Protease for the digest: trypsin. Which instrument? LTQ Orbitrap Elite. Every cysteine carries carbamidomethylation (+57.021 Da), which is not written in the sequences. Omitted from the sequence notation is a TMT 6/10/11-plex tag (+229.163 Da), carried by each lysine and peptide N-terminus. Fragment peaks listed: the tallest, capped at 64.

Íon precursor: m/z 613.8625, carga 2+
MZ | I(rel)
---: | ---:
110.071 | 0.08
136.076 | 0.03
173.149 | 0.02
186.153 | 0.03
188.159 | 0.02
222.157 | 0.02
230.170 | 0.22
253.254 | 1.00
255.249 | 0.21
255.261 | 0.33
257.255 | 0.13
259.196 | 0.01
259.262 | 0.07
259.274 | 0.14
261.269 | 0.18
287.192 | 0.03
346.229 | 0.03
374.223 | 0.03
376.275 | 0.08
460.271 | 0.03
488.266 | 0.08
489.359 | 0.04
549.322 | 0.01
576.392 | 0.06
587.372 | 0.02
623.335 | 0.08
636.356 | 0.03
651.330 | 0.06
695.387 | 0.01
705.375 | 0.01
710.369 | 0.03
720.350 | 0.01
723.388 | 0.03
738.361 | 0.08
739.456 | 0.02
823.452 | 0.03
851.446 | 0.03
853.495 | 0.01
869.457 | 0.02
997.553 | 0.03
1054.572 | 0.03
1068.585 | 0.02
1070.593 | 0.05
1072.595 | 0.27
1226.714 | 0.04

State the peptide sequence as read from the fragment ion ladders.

From precursor m/z 613.8625 and charge 2+, the neutral mass comes to 1225.710 Da.

The y ions, taken from the C-terminus, build up from water plus a proton (19.018):
y1 376.275: +357.257 = K(+229.16)
y2 489.359: +113.084 = L/I
y3 576.392: +87.033 = S
y4 739.456: +163.064 = Y
y5 853.495: +114.039 = N
Gap between the last y ion and the whole peptide (MH+): 373.22 = perhaps G + S, after taking off the terminal +229.16 (order unknown)

Beginning at a proton (1.007), read the b ions from the N-terminus:
b1 287.192: +286.185 = G with the terminal +229.16
b2 374.223: +87.031 = S
b3 488.266: +114.043 = N
b4 651.330: +163.064 = Y
b5 738.361: +87.031 = S
b6 851.446: +113.085 = L/I
Final b -> MH+ less water: 357.26 = K(+229.16)

Peptide: GSNYSLK | calculated mass: 1225.707 Da. Telling L from I takes more than these masses.

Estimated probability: 99%
Peak assignments:
| m/z | ion |
|---|---|
| 376.275 | y1 |
| 489.359 | y2 |
| 576.392 | y3 |
| 739.456 | y4 |
| 853.495 | y5 |
| 287.192 | b1 |
| 374.223 | b2 |
| 488.266 | b3 |
| 651.330 | b4 |
| 738.361 | b5 |
| 851.446 | b6 |
| 720.350 | b5-H2O |
| 259.196 | a1 |
| 346.229 | a2 |
| 460.271 | a3 |
| 623.335 | a4 |
| 710.369 | a5 |
| 823.452 | a6 |
| 1226.714 | precursor |
| 136.076 | imm. Y |
| 230.170 | whole tag |